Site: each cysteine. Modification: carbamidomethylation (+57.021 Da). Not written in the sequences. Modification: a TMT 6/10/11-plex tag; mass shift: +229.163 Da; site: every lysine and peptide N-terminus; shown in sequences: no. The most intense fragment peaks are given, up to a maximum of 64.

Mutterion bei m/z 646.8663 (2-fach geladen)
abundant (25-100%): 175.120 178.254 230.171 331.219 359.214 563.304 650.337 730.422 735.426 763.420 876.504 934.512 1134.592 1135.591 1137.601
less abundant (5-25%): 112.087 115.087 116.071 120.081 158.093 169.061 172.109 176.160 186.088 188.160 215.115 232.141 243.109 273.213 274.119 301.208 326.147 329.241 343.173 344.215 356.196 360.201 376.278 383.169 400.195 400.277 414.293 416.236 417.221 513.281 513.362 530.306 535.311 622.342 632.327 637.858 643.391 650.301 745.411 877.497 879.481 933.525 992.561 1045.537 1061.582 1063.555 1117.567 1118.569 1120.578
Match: EGFSIIGQGR
How sure: confident, 99%
Modifications: only the fixed ones
Formula: C54[13C]4H94N15[15N]O17
Theoretical neutral mass: 1291.7087 Da
Protein: Chromosome partition protein Smc (smc, Q24U48)
Protein positions: 144-153
Organism: Desulfitobacterium hafniense
Observed mass: 1291.718 Da
Fragment matches: imm(R-NH3) (112.087), imm(F) (120.081), y1-NH3 (158.093), y1 (175.120), internal GQ (186.088), y2-NH3 (215.115), intact tag (230.171), y2 (232.141), internal GQG (243.109), a1 (331.219), y3-NH3 (343.173), internal IGQG (356.196), b1 (359.214), y3 (360.201), y4-NH3 (400.195), b2 (416.236), y4 (417.221), y5-NH3 (513.281), y5 (530.306), a3 (535.311), b3 (563.304), a4 (622.342), b4-H2O (632.327), precursor-H2O++ (637.858), y6 (643.391), b4 (650.337), y7 (730.422), a5 (735.426), b5-H2O (745.411), b5 (763.420), b6 (876.504), y8 (877.497), b7 (933.525), y9 (934.512), b8 (1061.582)

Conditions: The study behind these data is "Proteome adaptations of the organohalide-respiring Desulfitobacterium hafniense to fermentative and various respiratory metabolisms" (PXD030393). The biological material was derived from Desulfitobacterium hafniense DCB-2. Experimental condition: strain: DCB-2; material: cells; extract: OFF-Gel peptide fraction; fraction: 08. Protease used: trypsin. Tandem mass spectra were obtained on Orbitrap Fusion Lumos by means of HCD fragmentation.